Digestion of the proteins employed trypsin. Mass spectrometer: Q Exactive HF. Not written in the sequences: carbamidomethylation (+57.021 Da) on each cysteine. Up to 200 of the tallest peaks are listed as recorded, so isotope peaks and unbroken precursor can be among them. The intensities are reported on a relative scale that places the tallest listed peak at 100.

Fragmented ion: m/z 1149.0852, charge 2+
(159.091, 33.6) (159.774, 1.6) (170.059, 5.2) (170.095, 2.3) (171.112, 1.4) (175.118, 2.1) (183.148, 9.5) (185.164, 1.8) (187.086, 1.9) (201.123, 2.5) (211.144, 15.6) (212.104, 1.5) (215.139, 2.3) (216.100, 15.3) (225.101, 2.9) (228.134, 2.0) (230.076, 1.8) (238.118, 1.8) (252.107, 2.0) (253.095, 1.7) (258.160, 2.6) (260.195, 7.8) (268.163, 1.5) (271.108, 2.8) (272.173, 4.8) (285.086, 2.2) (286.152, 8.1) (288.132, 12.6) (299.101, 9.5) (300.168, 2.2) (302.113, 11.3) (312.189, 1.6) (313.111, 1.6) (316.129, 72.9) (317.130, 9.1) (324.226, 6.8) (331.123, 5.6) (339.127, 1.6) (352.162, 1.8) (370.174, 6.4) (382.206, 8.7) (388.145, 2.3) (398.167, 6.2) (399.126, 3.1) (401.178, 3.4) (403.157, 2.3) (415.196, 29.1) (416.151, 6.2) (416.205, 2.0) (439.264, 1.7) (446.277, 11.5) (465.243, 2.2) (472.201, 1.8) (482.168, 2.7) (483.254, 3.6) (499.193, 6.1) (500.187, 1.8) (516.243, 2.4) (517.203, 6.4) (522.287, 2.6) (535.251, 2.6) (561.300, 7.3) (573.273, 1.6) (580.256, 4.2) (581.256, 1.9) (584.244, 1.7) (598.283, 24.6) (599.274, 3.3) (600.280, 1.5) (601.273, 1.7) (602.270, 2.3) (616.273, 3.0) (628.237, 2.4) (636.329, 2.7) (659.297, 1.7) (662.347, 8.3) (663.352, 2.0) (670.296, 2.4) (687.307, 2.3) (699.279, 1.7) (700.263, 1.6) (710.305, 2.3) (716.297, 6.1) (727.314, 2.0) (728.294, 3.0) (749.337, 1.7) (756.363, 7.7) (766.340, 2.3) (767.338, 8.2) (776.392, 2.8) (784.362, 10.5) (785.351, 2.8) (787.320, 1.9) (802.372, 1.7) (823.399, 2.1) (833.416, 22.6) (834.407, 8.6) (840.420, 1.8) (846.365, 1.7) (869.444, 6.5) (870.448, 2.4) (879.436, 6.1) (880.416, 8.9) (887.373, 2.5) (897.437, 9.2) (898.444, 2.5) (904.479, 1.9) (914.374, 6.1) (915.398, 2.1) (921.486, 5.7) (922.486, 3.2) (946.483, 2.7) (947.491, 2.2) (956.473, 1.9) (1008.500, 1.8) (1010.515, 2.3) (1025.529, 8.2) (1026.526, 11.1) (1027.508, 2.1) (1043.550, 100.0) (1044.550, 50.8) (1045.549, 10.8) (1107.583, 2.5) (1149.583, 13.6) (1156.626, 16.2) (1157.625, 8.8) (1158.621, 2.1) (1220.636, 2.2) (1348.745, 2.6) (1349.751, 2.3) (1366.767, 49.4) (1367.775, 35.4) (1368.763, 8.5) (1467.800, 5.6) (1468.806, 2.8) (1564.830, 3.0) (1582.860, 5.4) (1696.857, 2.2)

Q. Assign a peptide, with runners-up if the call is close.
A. WEVWDNTPLLPLGNTDWLK
Match confidence: secure
Runners-up: none

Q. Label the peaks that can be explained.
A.
260.195: y2
446.277: y3
561.300: y4
662.347: y5
776.392: y6
833.416: y7
946.483: y8
1043.550: y9
522.287: y9 2+
1156.626: y10
1366.767: y12
1467.800: y13
1696.857: y15
316.129: b2
415.196: b3
601.273: b4
716.297: b5
1025.529: y9-H2O
1026.526: y9-NH3
1348.745: y12-H2O
1564.830: y14-NH3
840.420: y15-NH3 2+
914.374: b7-NH3
288.132: a2
171.112: int LG
183.148: int PL-CO
211.144: int PL
230.076: int DN
258.160: int VW-CO
268.163: int PLG
272.173: int WL-CO
286.152: int VW
300.168: int WL
302.113: int WD
312.189: int TPL
313.111: int DNT-H2O
324.226: int PLL
331.123: int DNT
382.206: int PLGN
388.145: int GNTD
401.178: int VWD
403.157: int TDW
416.151: int WDN
483.254: int PLGNT
516.243: int TDWL
517.203: int WDNT
598.283: int PLGNTD
159.091: imm(W)
317.130: b2 iso1
663.352: y5 iso1
947.491: y8 iso1
1044.550: y9 iso1
1045.549: y9 iso2
1157.625: y10 iso1
1158.621: y10 iso2
1349.751: y12-H2O iso1
1367.775: y12 iso1
1468.806: y13 iso1

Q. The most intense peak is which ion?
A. At m/z 1043.550: y9, corresponding to the last 9 residues (PLGNTDWLK), charge 1+.

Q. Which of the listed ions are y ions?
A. y2, y3, y4, y5, y6, y7, y8, y9, y10, y12, y13 and y15.

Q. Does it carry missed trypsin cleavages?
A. Missed sites: 0.